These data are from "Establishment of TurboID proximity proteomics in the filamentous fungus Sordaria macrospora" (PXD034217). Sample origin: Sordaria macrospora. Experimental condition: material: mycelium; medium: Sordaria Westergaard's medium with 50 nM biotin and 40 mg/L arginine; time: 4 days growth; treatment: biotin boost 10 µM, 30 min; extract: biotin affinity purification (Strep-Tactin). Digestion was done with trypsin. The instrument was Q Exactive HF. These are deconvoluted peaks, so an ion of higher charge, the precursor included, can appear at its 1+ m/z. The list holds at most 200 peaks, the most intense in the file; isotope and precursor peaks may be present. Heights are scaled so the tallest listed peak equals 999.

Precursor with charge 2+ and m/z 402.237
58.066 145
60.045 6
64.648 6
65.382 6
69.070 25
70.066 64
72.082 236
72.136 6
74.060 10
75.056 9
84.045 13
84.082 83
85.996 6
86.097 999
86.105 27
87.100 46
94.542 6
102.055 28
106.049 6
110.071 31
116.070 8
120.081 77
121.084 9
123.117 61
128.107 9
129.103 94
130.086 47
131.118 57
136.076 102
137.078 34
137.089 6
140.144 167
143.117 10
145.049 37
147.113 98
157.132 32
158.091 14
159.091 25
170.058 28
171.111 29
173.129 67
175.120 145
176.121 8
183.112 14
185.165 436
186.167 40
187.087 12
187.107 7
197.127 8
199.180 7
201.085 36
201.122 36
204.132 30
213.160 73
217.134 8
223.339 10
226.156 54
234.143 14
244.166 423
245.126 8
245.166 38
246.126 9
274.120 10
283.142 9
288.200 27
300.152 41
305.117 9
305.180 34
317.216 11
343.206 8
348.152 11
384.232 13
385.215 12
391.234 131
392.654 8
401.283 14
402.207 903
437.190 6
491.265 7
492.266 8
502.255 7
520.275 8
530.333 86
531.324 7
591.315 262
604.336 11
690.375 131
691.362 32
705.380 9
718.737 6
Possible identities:
* IVAEFPK (98%)
Mods: none
Elemental formula: C39H62N8O10
Calculated mass: 802.4589 Da
Bonds covered: 5 of 6
Organism: Sordaria macrospora
Residues the ladder does not order: I1-V2
What each peak is:
  70.066 imm P
  72.082 imm V
  84.045 imm E-H2O
  84.082 imm K-NH3
  86.097 imm L/I
  87.100 imm L/I 13C
  102.055 imm E
  120.081 imm F
  121.084 imm F 13C
  129.103 y1-H2O
  130.086 y1-NH3
  143.117 internal VA-CO
  147.113 y1
  171.111 internal VA
  185.165 a2
  186.167 a2 13C
  201.085 internal AE
  213.160 b2
  226.156 y2-H2O
  244.166 y2
  391.234 y3
  520.275 y4
  591.315 y5